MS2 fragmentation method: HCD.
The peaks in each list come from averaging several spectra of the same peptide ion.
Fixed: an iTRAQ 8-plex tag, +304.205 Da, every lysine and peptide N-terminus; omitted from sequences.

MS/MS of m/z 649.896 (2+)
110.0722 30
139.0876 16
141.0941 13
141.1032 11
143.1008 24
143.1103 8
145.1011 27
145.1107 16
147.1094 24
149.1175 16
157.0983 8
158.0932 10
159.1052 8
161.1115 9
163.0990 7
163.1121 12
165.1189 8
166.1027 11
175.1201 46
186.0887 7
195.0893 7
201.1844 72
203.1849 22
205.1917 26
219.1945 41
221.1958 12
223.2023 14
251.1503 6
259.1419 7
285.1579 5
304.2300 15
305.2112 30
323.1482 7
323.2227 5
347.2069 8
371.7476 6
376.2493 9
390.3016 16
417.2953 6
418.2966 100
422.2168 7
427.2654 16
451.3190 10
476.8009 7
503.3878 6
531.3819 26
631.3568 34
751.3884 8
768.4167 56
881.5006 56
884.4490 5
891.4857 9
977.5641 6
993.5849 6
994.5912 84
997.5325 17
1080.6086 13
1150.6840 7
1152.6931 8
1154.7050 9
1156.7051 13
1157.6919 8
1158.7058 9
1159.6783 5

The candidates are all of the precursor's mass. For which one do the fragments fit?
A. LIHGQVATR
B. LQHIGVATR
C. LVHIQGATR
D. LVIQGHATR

The answer is A.

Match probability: 99%
Identified fragments:
110.0722: Imm-H
158.0932: y1-NH3
175.1201: y1
259.1419: y2-NH3
285.1579: internal-GQV
305.2112: cleaved tag
323.1482: internal-HGQ
347.2069: y3
390.3016: a1
418.2966: b1
422.2168: internal-HGQV
427.2654: b5^2+
476.8009: b6^2+
503.3878: a2
531.3819: b2
631.3568: y6
751.3884: y7-NH3
768.4167: y7
881.5006: y8